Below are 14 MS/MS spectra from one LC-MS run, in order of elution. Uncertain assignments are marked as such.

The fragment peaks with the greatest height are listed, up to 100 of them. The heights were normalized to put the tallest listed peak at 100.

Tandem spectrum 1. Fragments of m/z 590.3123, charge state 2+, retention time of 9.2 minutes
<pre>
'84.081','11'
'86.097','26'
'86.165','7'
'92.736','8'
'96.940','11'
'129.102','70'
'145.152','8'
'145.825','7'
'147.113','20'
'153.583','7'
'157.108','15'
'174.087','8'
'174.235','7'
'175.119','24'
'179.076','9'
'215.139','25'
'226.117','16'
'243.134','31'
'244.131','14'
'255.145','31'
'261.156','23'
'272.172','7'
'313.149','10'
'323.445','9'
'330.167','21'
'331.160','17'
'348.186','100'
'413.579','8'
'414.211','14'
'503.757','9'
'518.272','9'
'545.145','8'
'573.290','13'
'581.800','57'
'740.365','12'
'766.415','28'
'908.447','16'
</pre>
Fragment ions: 157.108 -> y1-H2O+ | 175.119 -> y1+ | 255.145 -> y2-NH3+ | 272.172 -> y2+ | 414.211 -> b3+ | 503.757 -> y10-NH3++ | 581.800 -> precursor-NH3++ | 740.365 -> b7+ | 766.415 -> y8+ | 908.447 -> b9+
Best hit: RQEPASAPAPR
Probability correct: 90%
Monoisotopic mass: 1178.6156 Da
Cleavages seen: 4 of 10
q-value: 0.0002
Order not shown by the fragments: R1-E3, P4-A7, P8-A9

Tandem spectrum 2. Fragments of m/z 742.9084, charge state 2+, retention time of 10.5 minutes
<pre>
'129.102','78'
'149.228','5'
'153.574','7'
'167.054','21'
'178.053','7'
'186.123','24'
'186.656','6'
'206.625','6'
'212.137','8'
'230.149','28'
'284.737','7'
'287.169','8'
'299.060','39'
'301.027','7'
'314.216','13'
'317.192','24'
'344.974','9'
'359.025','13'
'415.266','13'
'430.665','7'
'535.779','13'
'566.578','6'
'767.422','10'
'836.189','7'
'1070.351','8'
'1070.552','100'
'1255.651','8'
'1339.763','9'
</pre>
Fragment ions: 186.123 -> int(KG) | 212.137 -> b2-H2O+ | 230.149 -> b2+ | 287.169 -> b3+ | 314.216 -> int(KGK) | 317.192 -> y3+ | 415.266 -> b4+ | 535.779 -> y11++ | 1070.552 -> y11+ | 1255.651 -> y13+
Best hit: TKGKPAATQAVDAAR
Probability correct: 90%
Monoisotopic mass: 1483.8107 Da
Cleavages seen: 4 of 14
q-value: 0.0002
Order not shown by the fragments: T1-K2, P5-D12, A13-R15

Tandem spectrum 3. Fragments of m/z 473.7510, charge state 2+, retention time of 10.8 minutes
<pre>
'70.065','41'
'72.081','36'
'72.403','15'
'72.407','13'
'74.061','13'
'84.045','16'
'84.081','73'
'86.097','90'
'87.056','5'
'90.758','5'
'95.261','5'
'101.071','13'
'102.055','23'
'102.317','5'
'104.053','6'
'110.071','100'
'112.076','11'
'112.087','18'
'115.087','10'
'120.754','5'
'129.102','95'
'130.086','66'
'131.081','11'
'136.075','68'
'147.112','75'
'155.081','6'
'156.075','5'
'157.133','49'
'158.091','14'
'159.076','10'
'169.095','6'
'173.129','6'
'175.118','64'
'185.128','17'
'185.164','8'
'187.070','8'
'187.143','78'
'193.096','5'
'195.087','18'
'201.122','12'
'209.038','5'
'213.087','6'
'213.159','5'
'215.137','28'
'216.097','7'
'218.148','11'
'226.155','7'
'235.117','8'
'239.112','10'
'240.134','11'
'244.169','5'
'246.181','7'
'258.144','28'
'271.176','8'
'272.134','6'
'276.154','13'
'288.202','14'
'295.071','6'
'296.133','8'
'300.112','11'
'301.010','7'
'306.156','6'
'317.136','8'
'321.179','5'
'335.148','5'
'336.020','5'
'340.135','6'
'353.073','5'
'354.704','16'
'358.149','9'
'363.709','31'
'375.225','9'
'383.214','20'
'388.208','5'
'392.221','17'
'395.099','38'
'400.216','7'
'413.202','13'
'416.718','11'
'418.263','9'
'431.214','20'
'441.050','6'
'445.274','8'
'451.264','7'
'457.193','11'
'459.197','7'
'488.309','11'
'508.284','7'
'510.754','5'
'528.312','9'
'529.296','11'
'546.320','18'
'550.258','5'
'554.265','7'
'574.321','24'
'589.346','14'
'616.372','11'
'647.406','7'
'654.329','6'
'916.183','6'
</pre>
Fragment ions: 72.081 -> immonium V | 74.061 -> immonium T | 84.045 -> immonium E-H2O | 84.081 -> immonium K-NH3 | 86.097 -> immonium L/I | 102.055 -> immonium E | 110.071 -> immonium H | 129.102 -> y1-H2O+ | 130.086 -> y1-NH3+ | 136.075 -> immonium Y | 147.112 -> y1+ | 193.096 -> a2+ | 258.144 -> y2-H2O+ | 276.154 -> y2+ | 296.133 -> int(GHT) | 340.135 -> b3-H2O+ | 354.704 -> y6-H2O++ | 358.149 -> b3+ | 363.709 -> y6++ | 375.225 -> y3+ | 383.214 -> y7-H2O++ | 392.221 -> y7++ | 451.264 -> int(HTLV) | 459.197 -> b4+ | 488.309 -> y4+ | 554.265 -> b5-H2O+ | 589.346 -> y5+
Best hit: YGHTLVEK
Probability correct: 99%
Monoisotopic mass: 945.4920 Da
Cleavages seen: 7 of 7
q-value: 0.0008
Order not shown by the fragments: none

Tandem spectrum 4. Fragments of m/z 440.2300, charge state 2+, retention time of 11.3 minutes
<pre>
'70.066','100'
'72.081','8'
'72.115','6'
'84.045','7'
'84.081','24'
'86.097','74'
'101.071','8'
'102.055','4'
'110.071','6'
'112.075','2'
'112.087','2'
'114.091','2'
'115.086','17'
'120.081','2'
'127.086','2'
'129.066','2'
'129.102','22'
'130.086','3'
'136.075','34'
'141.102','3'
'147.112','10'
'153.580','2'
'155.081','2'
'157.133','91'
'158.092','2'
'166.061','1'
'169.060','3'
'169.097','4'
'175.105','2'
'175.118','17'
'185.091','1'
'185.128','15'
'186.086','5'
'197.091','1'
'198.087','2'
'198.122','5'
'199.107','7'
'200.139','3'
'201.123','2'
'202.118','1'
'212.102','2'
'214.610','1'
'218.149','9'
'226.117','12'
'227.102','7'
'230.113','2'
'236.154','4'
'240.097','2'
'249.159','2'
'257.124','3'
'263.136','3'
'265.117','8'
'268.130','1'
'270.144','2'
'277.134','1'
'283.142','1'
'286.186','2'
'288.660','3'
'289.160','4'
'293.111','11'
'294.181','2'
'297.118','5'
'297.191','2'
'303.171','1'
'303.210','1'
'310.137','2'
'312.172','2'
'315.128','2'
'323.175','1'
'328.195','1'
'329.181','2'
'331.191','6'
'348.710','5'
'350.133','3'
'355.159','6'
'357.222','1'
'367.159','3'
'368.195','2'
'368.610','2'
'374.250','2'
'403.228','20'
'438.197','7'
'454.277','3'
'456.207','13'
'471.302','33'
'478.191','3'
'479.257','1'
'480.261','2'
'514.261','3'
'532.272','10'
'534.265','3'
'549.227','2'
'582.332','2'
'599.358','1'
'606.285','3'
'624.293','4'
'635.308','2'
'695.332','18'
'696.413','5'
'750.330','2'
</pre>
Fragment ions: 84.045 -> immonium E-H2O | 84.081 -> immonium K-NH3 | 86.097 -> immonium L/I | 101.071 -> immonium Q | 102.055 -> immonium E | 129.102 -> y1-H2O+ | 130.086 -> y1-NH3+ | 136.075 -> immonium Y | 147.112 -> y1+ | 157.133 -> a2+ | 185.128 -> b2+ | 200.139 -> y2-H2O+ | 201.123 -> y2-NH3+ | 202.118 -> y4++ | 218.149 -> y2+ | 257.124 -> int(GQA) | 297.118 -> int(EGQ-H2O) | 315.128 -> int(EGQ) | 328.195 -> y3-H2O+ | 329.181 -> y3-NH3+ | 350.133 -> int(YEG) | 403.228 -> y4+ | 478.191 -> int(YEGQ) | 514.261 -> y5-H2O+ | 532.272 -> y5+ | 695.332 -> y6+
Best hit: AIYEGQAK
Probability correct: 99%
Monoisotopic mass: 878.4498 Da
Cleavages seen: 5 of 7
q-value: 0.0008
Order not shown by the fragments: A1-I2, G5-Q6

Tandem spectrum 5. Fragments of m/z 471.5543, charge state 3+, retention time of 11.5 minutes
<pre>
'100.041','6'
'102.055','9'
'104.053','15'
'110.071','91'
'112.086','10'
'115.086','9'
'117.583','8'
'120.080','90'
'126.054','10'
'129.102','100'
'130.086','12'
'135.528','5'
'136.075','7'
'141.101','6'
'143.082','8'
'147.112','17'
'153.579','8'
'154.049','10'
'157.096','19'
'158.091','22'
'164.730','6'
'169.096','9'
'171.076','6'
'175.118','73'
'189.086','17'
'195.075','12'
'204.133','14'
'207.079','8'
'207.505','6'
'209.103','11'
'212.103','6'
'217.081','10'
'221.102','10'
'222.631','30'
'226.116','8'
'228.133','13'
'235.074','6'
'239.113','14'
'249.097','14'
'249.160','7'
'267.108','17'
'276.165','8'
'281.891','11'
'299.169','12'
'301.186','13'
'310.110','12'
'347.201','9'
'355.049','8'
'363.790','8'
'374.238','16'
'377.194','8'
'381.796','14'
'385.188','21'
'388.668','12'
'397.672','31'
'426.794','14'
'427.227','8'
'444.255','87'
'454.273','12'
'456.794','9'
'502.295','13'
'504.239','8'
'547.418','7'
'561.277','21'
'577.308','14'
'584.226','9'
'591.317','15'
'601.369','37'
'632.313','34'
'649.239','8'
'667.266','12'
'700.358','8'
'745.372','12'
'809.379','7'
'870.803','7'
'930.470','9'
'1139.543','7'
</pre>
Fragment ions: 102.055 -> immonium E | 110.071 -> immonium H | 112.086 -> immonium R-NH3 | 120.080 -> immonium F | 158.091 -> y1-NH3+ | 175.118 -> y1+ | 189.086 -> a2+ | 217.081 -> b2+ | 222.631 -> y4++ | 276.165 -> y2+ | 347.201 -> y3+ | 427.227 -> y4-NH3+ | 444.255 -> y4+ | 584.226 -> b5+ | 591.317 -> y5+ | 667.266 -> b6-H2O+ | 930.470 -> y8+
Best hit: SEEHTTHFPATR
Probability correct: 99%
Monoisotopic mass: 1411.6480 Da
Cleavages seen: 8 of 11
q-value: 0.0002
Order not shown by the fragments: S1-E2, E3-H4, T6-H7

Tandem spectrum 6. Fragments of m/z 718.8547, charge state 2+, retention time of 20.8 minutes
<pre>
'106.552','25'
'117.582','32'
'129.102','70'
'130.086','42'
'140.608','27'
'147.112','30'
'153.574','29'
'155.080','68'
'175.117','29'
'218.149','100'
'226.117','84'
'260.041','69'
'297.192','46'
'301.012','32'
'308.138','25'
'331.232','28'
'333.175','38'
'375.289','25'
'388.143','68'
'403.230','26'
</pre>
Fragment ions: 129.102 -> y1-H2O+ | 130.086 -> y1-NH3+ | 147.112 -> y1+ | 155.080 -> b2+ | 218.149 -> y2+ | 226.117 -> b3+ | 333.175 -> y3+
Best hit: GPAVQTHNALDDAK
Probability correct: 90%
Monoisotopic mass: 1435.7056 Da
Cleavages seen: 5 of 13
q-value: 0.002
Order not shown by the fragments: G1-P2, V4-D11

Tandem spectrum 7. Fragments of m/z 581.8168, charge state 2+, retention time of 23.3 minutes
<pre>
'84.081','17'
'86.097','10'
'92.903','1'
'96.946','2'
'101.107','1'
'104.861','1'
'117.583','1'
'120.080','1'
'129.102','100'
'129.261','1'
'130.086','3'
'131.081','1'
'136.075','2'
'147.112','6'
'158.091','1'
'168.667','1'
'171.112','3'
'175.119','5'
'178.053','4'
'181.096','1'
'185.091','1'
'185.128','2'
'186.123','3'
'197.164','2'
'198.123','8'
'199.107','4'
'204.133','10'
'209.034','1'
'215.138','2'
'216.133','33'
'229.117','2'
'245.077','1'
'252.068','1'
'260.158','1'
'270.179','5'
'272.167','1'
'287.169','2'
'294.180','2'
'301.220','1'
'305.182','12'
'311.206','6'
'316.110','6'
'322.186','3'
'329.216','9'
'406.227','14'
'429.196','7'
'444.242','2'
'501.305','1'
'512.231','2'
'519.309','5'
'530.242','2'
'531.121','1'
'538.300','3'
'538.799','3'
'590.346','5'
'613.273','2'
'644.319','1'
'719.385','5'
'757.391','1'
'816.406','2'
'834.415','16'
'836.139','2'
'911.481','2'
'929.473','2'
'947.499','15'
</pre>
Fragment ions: 84.081 -> immonium K-NH3 | 86.097 -> immonium L/I | 101.107 -> immonium K | 129.102 -> y1-H2O+ | 130.086 -> y1-NH3+ | 147.112 -> y1+ | 185.128 -> int(AL) | 186.123 -> y2-H2O+ | 198.123 -> b2-H2O+ | 199.107 -> b2-NH3+ | 204.133 -> y2+ | 215.138 -> int(LT) | 216.133 -> b2+ | 229.117 -> int(ID) | 245.077 -> int(DE) | 260.158 -> y5++ | 287.169 -> y3-H2O+ | 301.220 -> a3+ | 305.182 -> y3+ | 311.206 -> b3-H2O+ | 316.110 -> int(DEA) | 329.216 -> b3+ | 406.227 -> y4+ | 429.196 -> int(IDEA) | 444.242 -> b4+ | 519.309 -> y5+ | 538.300 -> y10++ | 538.799 -> y10++ isotope | 590.346 -> y6+ | 644.319 -> b6+ | 719.385 -> y7+ | 816.406 -> y8-H2O+ | 834.415 -> y8+ | 947.499 -> y9+
Best hit: SKIDEALTTGK
Probability correct: 99%
Monoisotopic mass: 1161.6241 Da
Cleavages seen: 10 of 10
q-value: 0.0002
Order not shown by the fragments: none

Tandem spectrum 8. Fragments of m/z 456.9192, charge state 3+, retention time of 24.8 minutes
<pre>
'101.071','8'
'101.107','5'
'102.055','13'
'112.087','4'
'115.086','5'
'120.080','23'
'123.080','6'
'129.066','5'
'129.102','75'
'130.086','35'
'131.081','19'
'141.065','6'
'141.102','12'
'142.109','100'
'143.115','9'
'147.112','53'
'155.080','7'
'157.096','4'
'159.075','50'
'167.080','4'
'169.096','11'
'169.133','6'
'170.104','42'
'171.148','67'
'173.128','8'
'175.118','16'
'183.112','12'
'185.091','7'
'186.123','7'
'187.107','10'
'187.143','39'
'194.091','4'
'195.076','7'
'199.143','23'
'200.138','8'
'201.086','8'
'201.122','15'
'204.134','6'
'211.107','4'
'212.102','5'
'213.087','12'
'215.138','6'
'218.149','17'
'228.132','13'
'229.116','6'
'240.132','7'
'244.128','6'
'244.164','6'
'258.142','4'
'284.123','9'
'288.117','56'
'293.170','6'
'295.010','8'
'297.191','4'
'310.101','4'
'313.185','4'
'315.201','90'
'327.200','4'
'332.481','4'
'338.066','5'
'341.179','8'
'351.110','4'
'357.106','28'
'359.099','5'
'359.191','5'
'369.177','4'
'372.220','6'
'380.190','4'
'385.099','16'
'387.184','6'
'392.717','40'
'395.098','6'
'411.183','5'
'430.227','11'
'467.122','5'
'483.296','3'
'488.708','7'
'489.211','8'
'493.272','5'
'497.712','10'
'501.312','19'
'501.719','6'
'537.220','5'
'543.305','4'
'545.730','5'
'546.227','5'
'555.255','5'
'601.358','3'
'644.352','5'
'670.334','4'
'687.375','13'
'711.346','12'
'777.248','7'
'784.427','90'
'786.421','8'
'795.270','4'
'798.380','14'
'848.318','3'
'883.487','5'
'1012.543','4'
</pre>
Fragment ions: 101.107 -> immonium K | 102.055 -> immonium E | 112.087 -> immonium R-NH3 | 171.148 -> a2+ | 175.118 -> y1+ | 199.143 -> b2+ | 392.717 -> y7++ | 501.312 -> y4+ | 687.375 -> y6+ | 784.427 -> y7+ | 883.487 -> y8+ | 1012.543 -> y9+
Best hit: VVSAEVPGEPTKR
Probability correct: 99%
Monoisotopic mass: 1367.7409 Da
Cleavages seen: 7 of 12
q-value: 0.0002
Order not shown by the fragments: S3-A4, G8-E9, P10-K12

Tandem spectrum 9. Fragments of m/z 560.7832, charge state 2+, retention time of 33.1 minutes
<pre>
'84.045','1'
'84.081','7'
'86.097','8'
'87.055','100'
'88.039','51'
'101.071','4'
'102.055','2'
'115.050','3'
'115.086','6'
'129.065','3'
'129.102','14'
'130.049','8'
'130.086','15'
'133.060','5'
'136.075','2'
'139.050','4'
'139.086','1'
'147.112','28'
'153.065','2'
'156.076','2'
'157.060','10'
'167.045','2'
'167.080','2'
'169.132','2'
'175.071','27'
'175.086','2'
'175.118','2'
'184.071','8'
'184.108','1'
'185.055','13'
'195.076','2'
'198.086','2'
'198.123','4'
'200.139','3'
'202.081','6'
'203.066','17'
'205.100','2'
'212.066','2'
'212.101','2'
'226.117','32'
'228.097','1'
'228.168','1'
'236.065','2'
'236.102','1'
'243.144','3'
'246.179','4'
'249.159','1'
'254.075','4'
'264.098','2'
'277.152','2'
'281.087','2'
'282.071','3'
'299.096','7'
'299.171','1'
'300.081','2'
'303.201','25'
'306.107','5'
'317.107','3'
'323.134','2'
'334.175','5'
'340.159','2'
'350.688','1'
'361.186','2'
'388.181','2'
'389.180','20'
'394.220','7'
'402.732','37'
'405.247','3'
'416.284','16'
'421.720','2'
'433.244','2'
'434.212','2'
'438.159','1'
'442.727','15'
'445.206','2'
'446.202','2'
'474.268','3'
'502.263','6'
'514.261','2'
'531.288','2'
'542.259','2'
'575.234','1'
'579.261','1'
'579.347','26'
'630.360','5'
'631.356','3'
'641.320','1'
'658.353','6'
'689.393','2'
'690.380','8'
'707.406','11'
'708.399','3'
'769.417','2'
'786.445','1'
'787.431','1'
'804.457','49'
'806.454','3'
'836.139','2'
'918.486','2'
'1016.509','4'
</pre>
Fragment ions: 84.045 -> immonium Q-NH3 | 84.081 -> immonium K-NH3 | 86.097 -> immonium L/I | 87.055 -> immonium N | 88.039 -> a1+ | 101.071 -> immonium Q | 129.102 -> y1-H2O+ | 130.086 -> y1-NH3+ | 136.075 -> immonium Y | 147.112 -> y1+ | 175.071 -> a2+ | 184.071 -> int(SN-H2O) | 184.108 -> int(NP-CO) | 185.055 -> b2-H2O+ | 198.123 -> int(PQ-CO) | 202.081 -> int(SN) | 203.066 -> b2+ | 212.101 -> int(NP) | 226.117 -> int(PQ) | 228.168 -> y2-H2O+ | 246.179 -> y2+ | 249.159 -> int(YL-CO) | 277.152 -> int(YL) | 299.096 -> b3-H2O+ | 300.081 -> b3-NH3+ | 303.201 -> y3+ | 317.107 -> b3+ | 334.175 -> int(YLG) | 340.159 -> int(NPQ) | 389.180 -> int(PQY) | 394.220 -> y7-NH3++ | 402.732 -> y7++ | 416.284 -> y4+ | 433.244 -> int(YLGV) | 502.263 -> int(PQYL) | 579.347 -> y5+ | 658.353 -> int(PQYLGV) | 690.380 -> y6-NH3+ | 707.406 -> y6+ | 787.431 -> y7-NH3+ | 804.457 -> y7+
Best hit: DSNPQYLGVK
Probability correct: 99%
Monoisotopic mass: 1119.5560 Da
Cleavages seen: 8 of 9
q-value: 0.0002
Order not shown by the fragments: D1-S2

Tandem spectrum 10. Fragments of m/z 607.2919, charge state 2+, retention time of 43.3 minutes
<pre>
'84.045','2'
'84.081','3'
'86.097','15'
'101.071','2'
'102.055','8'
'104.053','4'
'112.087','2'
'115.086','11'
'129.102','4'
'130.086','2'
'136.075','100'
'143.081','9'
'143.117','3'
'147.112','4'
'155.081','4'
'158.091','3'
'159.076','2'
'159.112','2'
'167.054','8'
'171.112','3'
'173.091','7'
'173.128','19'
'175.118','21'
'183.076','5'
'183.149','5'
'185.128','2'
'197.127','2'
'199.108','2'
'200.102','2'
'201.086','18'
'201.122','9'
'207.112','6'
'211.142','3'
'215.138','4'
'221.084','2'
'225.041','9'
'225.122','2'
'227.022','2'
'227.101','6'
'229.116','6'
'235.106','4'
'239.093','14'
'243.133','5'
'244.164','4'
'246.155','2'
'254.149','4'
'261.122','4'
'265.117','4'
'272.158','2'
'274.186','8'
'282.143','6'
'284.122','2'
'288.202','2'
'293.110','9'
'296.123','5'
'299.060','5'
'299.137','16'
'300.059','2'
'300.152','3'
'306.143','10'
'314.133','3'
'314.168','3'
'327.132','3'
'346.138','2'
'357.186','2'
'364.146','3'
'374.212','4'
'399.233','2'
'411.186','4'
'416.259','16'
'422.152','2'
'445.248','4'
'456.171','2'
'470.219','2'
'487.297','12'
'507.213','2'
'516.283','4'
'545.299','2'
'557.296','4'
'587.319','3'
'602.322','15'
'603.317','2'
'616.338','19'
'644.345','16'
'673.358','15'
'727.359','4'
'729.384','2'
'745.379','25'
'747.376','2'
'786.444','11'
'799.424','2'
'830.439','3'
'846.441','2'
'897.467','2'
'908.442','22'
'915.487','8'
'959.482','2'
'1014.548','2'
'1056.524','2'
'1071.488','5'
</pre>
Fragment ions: 84.045 -> immonium E-H2O | 86.097 -> immonium L/I | 102.055 -> immonium E | 112.087 -> immonium R-NH3 | 115.086 -> a2+ | 136.075 -> immonium Y | 143.081 -> b2+ | 158.091 -> y1-NH3+ | 175.118 -> y1+ | 200.102 -> int(AGA) | 288.202 -> y2+ | 306.143 -> b3+ | 399.233 -> y4-NH3+ | 416.259 -> y4+ | 422.152 -> int(YEE) | 456.171 -> int(YYE) | 487.297 -> y5+ | 616.338 -> y6+ | 745.379 -> y7+ | 908.442 -> y8+
Best hit: AAYYEEAGALR
Probability correct: 99%
Monoisotopic mass: 1212.5775 Da
Cleavages seen: 8 of 10
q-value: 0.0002
Order not shown by the fragments: G8-A9
Further peaks fit a co-eluting peptide: TVASEATTPESVGAAAAQR (3+), giving 201.122 -> b2+ | 272.158 -> b3+ | 374.212 -> y3+ | 445.248 -> y4+ | 516.283 -> y5+ | 587.319 -> y6+ | 644.345 -> y7+ | 830.439 -> y9+ | 959.482 -> y10+

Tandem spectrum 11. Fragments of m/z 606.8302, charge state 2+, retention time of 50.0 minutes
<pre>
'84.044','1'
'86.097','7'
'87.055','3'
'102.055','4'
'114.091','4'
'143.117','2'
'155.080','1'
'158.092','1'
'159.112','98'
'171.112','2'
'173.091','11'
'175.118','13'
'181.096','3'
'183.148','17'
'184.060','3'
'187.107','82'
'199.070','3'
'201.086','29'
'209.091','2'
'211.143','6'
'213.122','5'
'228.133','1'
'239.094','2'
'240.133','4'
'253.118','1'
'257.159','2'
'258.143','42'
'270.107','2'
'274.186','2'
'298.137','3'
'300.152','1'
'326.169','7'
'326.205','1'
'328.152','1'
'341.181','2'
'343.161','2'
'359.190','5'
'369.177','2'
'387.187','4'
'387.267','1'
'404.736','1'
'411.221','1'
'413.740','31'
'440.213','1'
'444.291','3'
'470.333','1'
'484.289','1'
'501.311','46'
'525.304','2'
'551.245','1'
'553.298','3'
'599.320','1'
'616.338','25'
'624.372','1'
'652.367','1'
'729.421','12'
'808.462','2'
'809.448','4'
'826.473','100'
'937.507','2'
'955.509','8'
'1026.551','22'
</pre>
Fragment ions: 84.044 -> immonium E-H2O | 86.097 -> immonium L/I | 102.055 -> immonium E | 143.117 -> int(VA-CO) | 158.092 -> y1-NH3+ | 159.112 -> a2+ | 171.112 -> int(VA) | 173.091 -> int(AE-CO) | 175.118 -> y1+ | 183.148 -> int(PL-CO) | 187.107 -> b2+ | 201.086 -> int(AE) | 211.143 -> int(PL) | 228.133 -> int(GGL) | 240.133 -> b3-H2O+ | 257.159 -> y2-NH3+ | 258.143 -> b3+ | 274.186 -> y2+ | 298.137 -> int(AEP) | 300.152 -> int(VAE) | 326.169 -> int(PLD) | 343.161 -> int(LDGG) | 359.190 -> a4+ | 369.177 -> b4-H2O+ | 387.187 -> b4+ | 387.267 -> y3+ | 404.736 -> y8-H2O++ | 411.221 -> int(AEPL) | 413.740 -> y8++ | 440.213 -> int(PLDGG) | 444.291 -> y4+ | 484.289 -> y5-NH3+ | 501.311 -> y5+ | 553.298 -> int(PLDGGL) | 616.338 -> y6+ | 729.421 -> y7+ | 808.462 -> y8-H2O+ | 809.448 -> y8-NH3+ | 826.473 -> y8+ | 937.507 -> y9-H2O+ | 955.509 -> y9+ | 1026.551 -> y10+
Best hit: SVAEPLDGGLVR
Probability correct: 99%
Monoisotopic mass: 1211.6510 Da
Cleavages seen: 10 of 11
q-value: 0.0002
Order not shown by the fragments: S1-V2

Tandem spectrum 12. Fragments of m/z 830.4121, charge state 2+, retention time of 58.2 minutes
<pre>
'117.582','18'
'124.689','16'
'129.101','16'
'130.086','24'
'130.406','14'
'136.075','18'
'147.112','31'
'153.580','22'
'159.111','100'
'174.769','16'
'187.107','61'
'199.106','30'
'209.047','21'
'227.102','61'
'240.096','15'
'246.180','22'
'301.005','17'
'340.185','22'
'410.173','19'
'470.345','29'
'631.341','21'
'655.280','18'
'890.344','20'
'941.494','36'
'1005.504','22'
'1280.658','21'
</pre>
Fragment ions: 129.101 -> y1-H2O+ | 130.086 -> y1-NH3+ | 147.112 -> y1+ | 159.111 -> a2+ | 187.107 -> b2+ | 246.180 -> y2+ | 340.185 -> int(PEI) | 631.341 -> y5+ | 941.494 -> y8-CH4SO+ | 1005.504 -> y8+
Best hit: SVEPEINM(ox)IQQEVK
Probability correct: 90%
Monoisotopic mass: 1658.8185 Da
Cleavages seen: 5 of 13
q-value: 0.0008
Order not shown by the fragments: S1-V2, E3-I6, N7-I9, Q10-E12

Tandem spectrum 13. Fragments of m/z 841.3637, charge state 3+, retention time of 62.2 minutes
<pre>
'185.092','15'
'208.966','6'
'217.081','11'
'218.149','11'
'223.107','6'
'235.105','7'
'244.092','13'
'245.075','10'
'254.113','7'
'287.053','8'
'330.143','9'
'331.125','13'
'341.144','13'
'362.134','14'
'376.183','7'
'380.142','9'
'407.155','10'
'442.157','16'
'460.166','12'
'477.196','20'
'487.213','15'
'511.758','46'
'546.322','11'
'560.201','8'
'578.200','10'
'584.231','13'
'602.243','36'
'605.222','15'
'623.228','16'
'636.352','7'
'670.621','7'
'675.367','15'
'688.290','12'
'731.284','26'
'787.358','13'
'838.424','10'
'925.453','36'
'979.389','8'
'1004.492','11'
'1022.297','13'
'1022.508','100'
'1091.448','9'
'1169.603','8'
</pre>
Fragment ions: 185.092 -> int(PS) | 217.081 -> int(SE) | 218.149 -> y2+ | 244.092 -> b3+ | 245.075 -> int(DE) | 331.125 -> b4+ | 362.134 -> int(SEY-H2O) | 380.142 -> int(SEY) | 442.157 -> b5-H2O+ | 460.166 -> b5+ | 477.196 -> int(SEYP) | 487.213 -> int(PSSSQ) | 511.758 -> y9++ | 546.322 -> y5+ | 602.243 -> int(PSSSQD) | 605.222 -> b6-H2O+ | 623.228 -> b6+ | 675.367 -> y6+ | 838.424 -> y7+ | 925.453 -> y8+ | 1004.492 -> y9-H2O+ | 1022.508 -> y9+
Best hit: AGDSEYPSSSQDEFPSYEQTVAK
Probability correct: 99%
Monoisotopic mass: 2521.0769 Da
Cleavages seen: 10 of 22
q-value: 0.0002
Order not shown by the fragments: A1-D3, P7-F14, Q19-V21, A22-K23

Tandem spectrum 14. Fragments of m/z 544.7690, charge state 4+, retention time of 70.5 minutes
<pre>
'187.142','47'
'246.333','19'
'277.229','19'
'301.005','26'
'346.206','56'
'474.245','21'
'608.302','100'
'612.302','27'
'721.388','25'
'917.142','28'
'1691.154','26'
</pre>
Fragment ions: 346.206 -> y4+ | 608.302 -> y6+ | 612.302 -> b11++ | 721.388 -> y7+
Best hit: KHHAPYGVFEGMTIFDAGAK
Probability correct: 60%

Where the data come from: The specimen is from Nitrospira moscoviensis. Sample details: run type: fraction series; strain: M-1; genome: NZ_CP011801.1; material: cells; medium: NOB mineral salts medium with nitrite; setting: membrane bioreactor, steady state; extract: soluble protein fraction, high pH reversed-phase fractionated; fraction: high pH fraction 2. Proteins were cut into peptides with trypsin. The mass spectrometer used for acquisition was Q Exactive.